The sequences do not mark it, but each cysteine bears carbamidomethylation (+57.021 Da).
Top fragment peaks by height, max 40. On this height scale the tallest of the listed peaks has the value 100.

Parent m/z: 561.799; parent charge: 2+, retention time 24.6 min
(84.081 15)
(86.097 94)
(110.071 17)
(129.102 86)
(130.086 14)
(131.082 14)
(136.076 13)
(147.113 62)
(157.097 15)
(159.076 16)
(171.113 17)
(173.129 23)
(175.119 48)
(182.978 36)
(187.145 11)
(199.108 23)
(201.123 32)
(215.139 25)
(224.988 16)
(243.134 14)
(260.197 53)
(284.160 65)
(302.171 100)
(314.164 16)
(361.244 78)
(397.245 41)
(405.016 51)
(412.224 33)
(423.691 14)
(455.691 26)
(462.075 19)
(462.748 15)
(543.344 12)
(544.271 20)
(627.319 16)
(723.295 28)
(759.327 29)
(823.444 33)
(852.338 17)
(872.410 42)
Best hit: TPTPVHVSER (0.90)
PTMs: none; Chemical formula: C48H79N15O16; Calculated mass: 1121.5829 Da; From protein: Metallo-beta-lactamase domain-containing protein (Esi_0058_0122, D7G4W1); Residues: 311-320; Organism: Ectocarpus siliculosus; Order not shown by the fragments: T1-P2, P4-V5, H6-E9
Ion assignments:
m/z 110.071: immonium H
m/z 171.113: a2
m/z 175.119: y1
m/z 199.108: b2
m/z 314.164: y5++
m/z 412.224: y7++
m/z 462.748: y8++
m/z 627.319: y5
m/z 823.444: y7

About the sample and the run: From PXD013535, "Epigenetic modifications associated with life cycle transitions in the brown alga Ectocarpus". The sample was sourced from Ectocarpus siliculosus. Sample details: strain: Ec32; material: histones from isolated nuclei; extract: acid-extracted histones, SDS-PAGE gel band, protease digest. The enzyme used for digestion was trypsin. Acquisition details: instrument Q Exactive HF-X, fragmentation HCD.